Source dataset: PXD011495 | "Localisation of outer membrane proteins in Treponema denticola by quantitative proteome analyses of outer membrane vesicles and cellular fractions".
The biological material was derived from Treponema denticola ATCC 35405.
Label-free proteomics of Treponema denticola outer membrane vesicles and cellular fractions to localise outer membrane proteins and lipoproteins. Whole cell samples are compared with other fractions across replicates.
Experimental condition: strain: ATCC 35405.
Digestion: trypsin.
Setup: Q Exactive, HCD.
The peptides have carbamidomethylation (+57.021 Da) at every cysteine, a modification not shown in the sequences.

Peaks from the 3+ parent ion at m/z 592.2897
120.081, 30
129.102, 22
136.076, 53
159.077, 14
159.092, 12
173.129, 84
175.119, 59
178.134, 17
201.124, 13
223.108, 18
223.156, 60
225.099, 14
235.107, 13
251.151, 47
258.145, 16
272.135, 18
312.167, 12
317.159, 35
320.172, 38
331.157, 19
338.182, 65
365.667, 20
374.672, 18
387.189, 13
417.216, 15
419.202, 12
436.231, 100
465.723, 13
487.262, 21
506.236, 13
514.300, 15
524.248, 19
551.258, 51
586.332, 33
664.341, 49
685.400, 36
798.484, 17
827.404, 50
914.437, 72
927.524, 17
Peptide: SLHIEGSHSYIDFNR (99%)
Share of listed intensity explained: 68%
Cleavages seen: 8 of 14
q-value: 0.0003
From protein: Aspartyl/glutamyl-tRNA(Asn/Gln) amidotransferase subunit B (gatB, P61348)
Neutral mass: 1773.847 Da
Assigned peaks:
120.081, 30 imm F
129.102, 22 ?
136.076, 53 imm Y
159.077, 14 ?
159.092, 12 ?
173.129, 84 a2+
175.119, 59 y1+
178.134, 17 ?
201.124, 13 b2+
223.108, 18 ?
223.156, 60 int(LH-CO)
225.099, 14 int(SH)
235.107, 13 ?
251.151, 47 int(LH)
258.145, 16 ?
272.135, 18 y2-NH3+
312.167, 12 ?
317.159, 35 ?
320.172, 38 b3-H2O+
331.157, 19 ?
338.182, 65 b3+
365.667, 20 ?
374.672, 18 ?
387.189, 13 int(IEGS)
417.216, 15 ?
419.202, 12 y3-NH3+
436.231, 100 y3+
465.723, 13 b9-H2O++
487.262, 21 ?
506.236, 13 ?
514.300, 15 ?
524.248, 19 ?
551.258, 51 y4+
586.332, 33 ?
664.341, 49 y5+
685.400, 36 ?
798.484, 17 ?
827.404, 50 y6+
914.437, 72 y7+
927.524, 17 ?